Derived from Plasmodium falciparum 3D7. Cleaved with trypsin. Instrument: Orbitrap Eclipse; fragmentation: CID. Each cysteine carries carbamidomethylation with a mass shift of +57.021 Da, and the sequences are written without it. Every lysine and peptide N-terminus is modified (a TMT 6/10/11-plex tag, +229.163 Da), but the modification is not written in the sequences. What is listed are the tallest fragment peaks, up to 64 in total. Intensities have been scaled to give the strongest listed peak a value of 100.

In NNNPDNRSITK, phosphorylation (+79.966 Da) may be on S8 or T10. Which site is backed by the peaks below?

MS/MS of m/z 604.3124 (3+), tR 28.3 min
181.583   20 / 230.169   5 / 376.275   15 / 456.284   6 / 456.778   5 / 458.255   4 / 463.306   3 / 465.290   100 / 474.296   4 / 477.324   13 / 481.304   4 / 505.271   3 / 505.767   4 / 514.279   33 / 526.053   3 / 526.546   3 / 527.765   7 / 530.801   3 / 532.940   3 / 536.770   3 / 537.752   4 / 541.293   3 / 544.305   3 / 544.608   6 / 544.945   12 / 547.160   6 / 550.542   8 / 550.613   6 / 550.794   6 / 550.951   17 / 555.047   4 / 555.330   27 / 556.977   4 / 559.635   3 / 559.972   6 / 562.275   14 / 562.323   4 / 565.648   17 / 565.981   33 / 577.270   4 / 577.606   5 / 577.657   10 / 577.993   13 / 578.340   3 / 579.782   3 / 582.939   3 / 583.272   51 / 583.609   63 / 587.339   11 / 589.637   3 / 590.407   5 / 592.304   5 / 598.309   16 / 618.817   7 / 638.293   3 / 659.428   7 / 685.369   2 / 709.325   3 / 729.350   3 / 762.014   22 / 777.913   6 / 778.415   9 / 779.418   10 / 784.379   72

The modification is located at S8, i.e. NNNPDNRS(ph)ITK. With the modification on S8 there is a fit to y2 at 477.324 and y3 at 590.407; with it on T10 there is not.

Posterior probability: 99%
Assignments: 230.169 intact tag, 376.275 y1, 458.255 b2, 465.290 y6-H3PO4(2+), 477.324 y2, 505.271 y6-H2O(2+), 505.767 y6-NH3(2+), 514.279 y6(2+), 527.765 b7(2+), 544.305 a3, 562.275 b8-H3PO4(2+), 590.407 y3, 598.309 precursor-H2O(3+), 618.817 b9-H3PO4(2+), 659.428 y4-H3PO4, 685.369 y10-H3PO4(2+), 709.325 b10-H2O(2+), 784.379 b5